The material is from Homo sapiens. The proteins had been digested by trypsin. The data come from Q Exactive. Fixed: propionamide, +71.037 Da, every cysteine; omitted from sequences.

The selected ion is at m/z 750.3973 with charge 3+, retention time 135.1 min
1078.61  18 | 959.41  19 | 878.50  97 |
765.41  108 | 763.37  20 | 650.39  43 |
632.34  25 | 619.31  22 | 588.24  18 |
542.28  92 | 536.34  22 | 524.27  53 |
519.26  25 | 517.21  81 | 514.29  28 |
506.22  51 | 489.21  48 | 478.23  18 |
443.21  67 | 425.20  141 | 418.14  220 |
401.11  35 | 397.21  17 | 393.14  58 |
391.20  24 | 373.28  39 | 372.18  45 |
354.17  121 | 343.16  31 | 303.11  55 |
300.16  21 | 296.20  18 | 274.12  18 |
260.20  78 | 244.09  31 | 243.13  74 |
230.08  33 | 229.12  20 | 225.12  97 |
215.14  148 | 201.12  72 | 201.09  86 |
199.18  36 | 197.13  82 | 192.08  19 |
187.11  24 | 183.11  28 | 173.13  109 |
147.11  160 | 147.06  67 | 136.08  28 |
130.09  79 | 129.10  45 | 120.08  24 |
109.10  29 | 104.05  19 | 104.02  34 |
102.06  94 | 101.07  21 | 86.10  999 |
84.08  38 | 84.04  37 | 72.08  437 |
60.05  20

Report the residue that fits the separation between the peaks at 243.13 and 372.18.
Gap of 129.05 observed, consistent with residue mass 129.04 for glutamate (E).

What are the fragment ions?
imm(S) (60.05), imm(V) (72.08), imm(E-H2O) (84.04), imm(K-NH3) (84.08), imm(L/I) (86.10), imm(Q) (101.07), a1 (102.06), y1-H2O (129.10), y1-NH3 (130.09), imm(Y) (136.08), y1 (147.11), internal LS-CO (173.13), internal LS-H2O (183.11), internal EA (201.09), internal LS (201.12), a2 (215.14), b2-H2O (225.12), internal LD (229.12), internal DN (230.08), b2 (243.13), internal QD (244.09), y2 (260.20), internal VC (274.12), internal EAV (300.16), internal CQ (303.11), internal QDV (343.16), b3-H2O (354.17), b3 (372.18), y3 (373.28), internal NYL (391.20), internal DNY (393.14), internal CQD (418.14), b4-H2O (425.20), b4 (443.21), internal LDNY (506.22), a5 (514.29), internal VCQD (517.21), b5-H2O (524.27), y4 (536.34), b5 (542.28), y5 (650.39), y6 (765.41), y7 (878.50), b8 (959.41), y9 (1078.61)

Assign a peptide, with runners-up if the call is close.
ELEAVCQDVLSLLDNYLIK, probability 99%

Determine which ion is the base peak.
Identity of m/z 86.10: imm(L/I) - the immonium ion of leucine or isoleucine.

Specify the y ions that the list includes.
y1, y2, y3, y4, y5, y6, y7 and y9.

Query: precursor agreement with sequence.
Against the calculated m/z of 750.3960, the error is +1.8 ppm.